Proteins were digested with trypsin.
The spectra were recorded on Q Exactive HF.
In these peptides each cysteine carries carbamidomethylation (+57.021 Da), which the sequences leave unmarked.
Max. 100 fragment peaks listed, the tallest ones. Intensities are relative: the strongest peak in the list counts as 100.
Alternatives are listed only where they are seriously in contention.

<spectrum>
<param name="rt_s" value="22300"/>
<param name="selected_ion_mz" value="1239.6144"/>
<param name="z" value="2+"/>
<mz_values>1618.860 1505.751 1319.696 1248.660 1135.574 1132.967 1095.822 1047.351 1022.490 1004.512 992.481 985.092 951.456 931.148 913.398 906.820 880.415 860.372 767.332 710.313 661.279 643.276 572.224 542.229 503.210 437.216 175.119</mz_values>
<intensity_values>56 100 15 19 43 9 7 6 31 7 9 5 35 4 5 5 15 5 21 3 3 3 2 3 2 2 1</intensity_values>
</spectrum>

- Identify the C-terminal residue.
  Arginine, R.

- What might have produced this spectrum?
  * TASAGDSAAQLGEAILAALGSGEFDR: firm, 99%

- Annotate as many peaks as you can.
  175.119: y1+, 437.216: y3+, 503.210: b6+, 572.224: b7-H2O+, 643.276: b8-H2O+, 661.279: b8+, 710.313: y6+, 767.332: y7+, 860.372: b10+, 880.415: y8+, 951.456: y9+, 1022.490: y10+, 1135.574: y11+, 1248.660: y12+, 1319.696: y13+, 1505.751: y15+, 1618.860: y16+

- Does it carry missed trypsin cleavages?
  No site was missed.

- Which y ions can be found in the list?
  y1, y3, y6, y7, y8, y9, y10, y11, y12, y13, y15 and y16.